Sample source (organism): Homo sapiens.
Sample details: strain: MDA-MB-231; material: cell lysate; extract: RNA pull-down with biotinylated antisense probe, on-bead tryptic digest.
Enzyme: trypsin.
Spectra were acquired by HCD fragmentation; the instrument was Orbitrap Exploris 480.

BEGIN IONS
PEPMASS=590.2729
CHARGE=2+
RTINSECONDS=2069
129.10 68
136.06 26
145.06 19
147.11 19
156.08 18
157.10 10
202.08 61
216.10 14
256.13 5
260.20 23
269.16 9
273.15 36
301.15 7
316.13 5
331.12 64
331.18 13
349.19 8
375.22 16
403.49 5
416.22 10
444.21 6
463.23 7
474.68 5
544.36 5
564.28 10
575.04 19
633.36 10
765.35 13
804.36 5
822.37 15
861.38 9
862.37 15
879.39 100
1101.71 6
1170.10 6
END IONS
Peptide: SGGVGGSNTNW[Oxidation]K
Estimated probability: 90%
Formula: C48H74N16O19 | Share of listed intensity explained: 65% | Cleavages seen: 9 of 11 | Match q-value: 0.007 | Observed mass: 1178.531 Da | Stretches of unproven order: S1-G2, S7-N8
Labelled peaks: {"147.11": "y1", "349.19": "y2", "463.23": "y3", "564.28": "y4", "765.35": "y6", "822.37": "y7", "879.39": "y8", "145.06": "b2", "202.08": "b3", "301.15": "b4", "129.10": "y1-H2O", "331.18": "y2-H2O", "804.36": "y7-H2O", "861.38": "y8-H2O", "862.37": "y8-NH3", "273.15": "a4", "157.10": "internal-GV", "216.10": "internal-NT", "316.13": "internal-GGSN"}